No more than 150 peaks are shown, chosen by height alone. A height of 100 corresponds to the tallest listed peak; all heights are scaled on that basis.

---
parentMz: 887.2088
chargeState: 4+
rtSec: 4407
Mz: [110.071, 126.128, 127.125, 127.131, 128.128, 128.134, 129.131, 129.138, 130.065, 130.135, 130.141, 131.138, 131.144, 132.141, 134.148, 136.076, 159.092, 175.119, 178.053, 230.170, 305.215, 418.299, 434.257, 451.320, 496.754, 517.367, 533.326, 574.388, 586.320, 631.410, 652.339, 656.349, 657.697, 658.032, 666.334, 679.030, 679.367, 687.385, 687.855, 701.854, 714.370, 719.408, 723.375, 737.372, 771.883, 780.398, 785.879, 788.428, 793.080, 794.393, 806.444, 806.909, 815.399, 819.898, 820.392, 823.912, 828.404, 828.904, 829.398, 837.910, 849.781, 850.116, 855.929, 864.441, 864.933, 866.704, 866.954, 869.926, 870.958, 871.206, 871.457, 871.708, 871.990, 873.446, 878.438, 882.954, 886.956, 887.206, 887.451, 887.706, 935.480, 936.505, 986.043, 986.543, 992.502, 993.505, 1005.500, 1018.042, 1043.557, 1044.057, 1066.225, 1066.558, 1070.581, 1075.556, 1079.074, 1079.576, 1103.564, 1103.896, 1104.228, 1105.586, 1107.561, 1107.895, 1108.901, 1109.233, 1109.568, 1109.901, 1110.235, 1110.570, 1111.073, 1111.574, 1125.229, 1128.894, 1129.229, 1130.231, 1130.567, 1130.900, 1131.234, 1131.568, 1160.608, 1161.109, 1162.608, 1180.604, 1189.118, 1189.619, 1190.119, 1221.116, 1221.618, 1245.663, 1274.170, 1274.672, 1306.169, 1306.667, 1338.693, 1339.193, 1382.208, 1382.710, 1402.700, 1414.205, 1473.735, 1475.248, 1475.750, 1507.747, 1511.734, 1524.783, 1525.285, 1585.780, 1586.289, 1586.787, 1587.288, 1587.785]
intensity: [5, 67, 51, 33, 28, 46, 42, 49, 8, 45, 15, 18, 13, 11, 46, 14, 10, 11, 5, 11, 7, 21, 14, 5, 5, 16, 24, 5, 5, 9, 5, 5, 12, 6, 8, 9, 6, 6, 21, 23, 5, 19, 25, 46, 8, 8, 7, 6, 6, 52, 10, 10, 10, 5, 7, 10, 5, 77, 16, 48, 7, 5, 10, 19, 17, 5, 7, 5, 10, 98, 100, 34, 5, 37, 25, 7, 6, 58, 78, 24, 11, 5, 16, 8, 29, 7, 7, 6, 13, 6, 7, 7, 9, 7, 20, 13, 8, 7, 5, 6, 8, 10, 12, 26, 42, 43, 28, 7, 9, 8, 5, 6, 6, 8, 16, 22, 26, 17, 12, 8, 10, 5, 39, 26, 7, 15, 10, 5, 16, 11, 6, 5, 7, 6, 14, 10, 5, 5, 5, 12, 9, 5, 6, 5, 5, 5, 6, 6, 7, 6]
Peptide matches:
1. (+304.21)-EVWSEGLGYADVENRVPC(+57.02)K(+304.21)PETVM(+15.99)R (99%)
Modified residues: a TMTpro tag on the N-terminus, carbamidomethylation on C18, a TMTpro tag on K19 and oxidation on M24
Chemical formula: C142[13C]14H247N37[15N]4O48S2
Mass error: +3.4 ppm
Share of listed intensity explained: 52%
Protein match: Serine beta-lactamase-like protein LACTB, mitochondrial (Lactb, Q9EP89)
Protein positions: 135-159
Protein's organism: Mus musculus
Measured neutral mass: 3544.806 Da
Fragment matches:
126.128 → reporter
127.125 → reporter
127.131 → reporter
128.128 → reporter
128.134 → reporter
129.131 → reporter
129.138 → reporter
130.135 → reporter
130.141 → reporter
131.138 → reporter
131.144 → reporter
132.141 → reporter
134.148 → reporter
136.076 → Y immonium
159.092 → W immonium
175.119 → y1
305.215 → cleaved tag
434.257 → b1
533.326 → b2
679.030 → y14+++
679.367 → y14+++ isotope
719.408 → b3
788.428 → b4-H2O
806.444 → b4
871.206 → p-CH4SO++++
871.457 → p-CH4SO++++ isotope
871.708 → p-CH4SO++++ 2nd isotope
882.954 → p-NH3++++
887.206 → p++++
887.451 → p++++ isotope
887.706 → p++++ 2nd isotope
935.480 → b5
986.043 → y14-CH4SO++
986.543 → y14-CH4SO++ isotope
992.502 → b6
993.505 → b6 isotope
1005.500 → b15++
1018.042 → y14++
1043.557 → y15-CH4SO++
1044.057 → y15-CH4SO++ isotope
1075.556 → y15++
1105.586 → b7
1162.608 → b8
1189.118 → y18-CH4SO++
1189.619 → y18-CH4SO++ isotope
1190.119 → y18-CH4SO++ 2nd isotope
1221.116 → y18++
1221.618 → y18++ isotope
1274.170 → y20-CH4SO++
1274.672 → y20-CH4SO++ isotope
1306.169 → y20++
1306.667 → y20++ isotope
1382.208 → y22-CH4SO++
1382.710 → y22-CH4SO++ isotope
1414.205 → y22++
1511.734 → b11

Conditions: The study covers Acyrthosiphon pisum and Mus musculus. The sample: material: tissue membrane protein fraction (pooled TMT mix of six tissues); tmt channels: kidney, heart, brain, liver, brown adipose tissue, white adipose tissue (2 replicates each), tissue mixture; extract: SDC-ACE enriched de-palmitoylated peptides; method: TMTpro labelling, high pH RP fractionation, Orbitrap Exploris 480, HCD; fraction: high pH fraction 05. Digest: trypsin. Fragmentation was done with HCD.